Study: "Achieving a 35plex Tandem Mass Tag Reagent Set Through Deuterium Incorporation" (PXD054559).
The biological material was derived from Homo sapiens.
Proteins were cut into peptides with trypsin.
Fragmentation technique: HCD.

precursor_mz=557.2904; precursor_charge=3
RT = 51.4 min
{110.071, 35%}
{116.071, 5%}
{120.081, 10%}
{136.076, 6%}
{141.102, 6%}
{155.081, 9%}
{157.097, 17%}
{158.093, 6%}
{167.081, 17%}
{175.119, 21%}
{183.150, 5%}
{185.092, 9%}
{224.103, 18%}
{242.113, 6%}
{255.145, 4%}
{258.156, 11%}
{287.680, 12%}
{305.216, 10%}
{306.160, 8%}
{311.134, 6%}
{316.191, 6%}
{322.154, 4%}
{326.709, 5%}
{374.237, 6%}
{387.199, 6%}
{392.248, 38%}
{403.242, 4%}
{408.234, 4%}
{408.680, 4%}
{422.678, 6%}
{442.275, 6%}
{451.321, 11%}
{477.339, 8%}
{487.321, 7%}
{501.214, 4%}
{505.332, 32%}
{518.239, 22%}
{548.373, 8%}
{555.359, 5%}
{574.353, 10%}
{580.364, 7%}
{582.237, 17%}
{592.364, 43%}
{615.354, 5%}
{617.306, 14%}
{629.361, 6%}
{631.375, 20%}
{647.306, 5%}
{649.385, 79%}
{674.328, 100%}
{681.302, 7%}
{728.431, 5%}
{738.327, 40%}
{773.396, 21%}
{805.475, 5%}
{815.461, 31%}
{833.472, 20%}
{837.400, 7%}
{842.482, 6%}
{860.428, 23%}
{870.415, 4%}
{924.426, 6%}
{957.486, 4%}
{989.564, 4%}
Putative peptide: (tmtpro)-SISGPSVGVMEM(ox)R
Certainty: tentative, 50%
Alternatives: (tmtpro)-SISGPSVGVM(ox)EMR [tentative, 50%]
Positional isomers that this scan does not fully resolve.
Protein match: Nucleoporin NUP35 (NUP35, Q8NFH5)
Residues: 53-65
Protein's organism: Homo sapiens
Peak annotations (top candidate):
| m/z | ion |
|---|---|
| 175.119 | y1+ +R |
| 322.154 | y2+ +M(ox) |
| 582.237 | y4+ +ME |
| 681.302 | y5+ +V |
| 738.327 | y6+ +G |
| 837.400 | y7+ +V |
| 924.426 | y8+ +S |
| 392.248 | b1+ +(tmtpro)-S |
| 505.332 | b2+ +I |
| 592.364 | b3+ +S |
| 649.385 | b4+ +G |
| 833.472 | b6+ +PS |
| 989.564 | b8+ +VG |
| 158.093 | y1-NH3+ |
| 258.156 | y2-CH4SO+ |
| 387.199 | y3-CH4SO+ |
| 518.239 | y4-CH4SO+ |
| 617.306 | y5-CH4SO+ |
| 674.328 | y6-CH4SO+ |
| 773.396 | y7-CH4SO+ |
| 860.428 | y8-CH4SO+ |
| 957.486 | y9-CH4SO+ |
| 487.321 | b2-H2O+ |
| 574.353 | b3-H2O+ |
| 631.375 | b4-H2O+ |
| 728.431 | b5-H2O+ |
| 815.461 | b6-H2O+ |
| 477.339 | a2+ |
| 805.475 | a6+ |
| 155.081 | int. GP |
| 157.097 | int. VG |
| 167.081 | int. PS-H2O |
| 185.092 | int. PS |
| 224.103 | int. SGP-H2O |
| 242.113 | int. SGP |
| 305.216 | whole tag |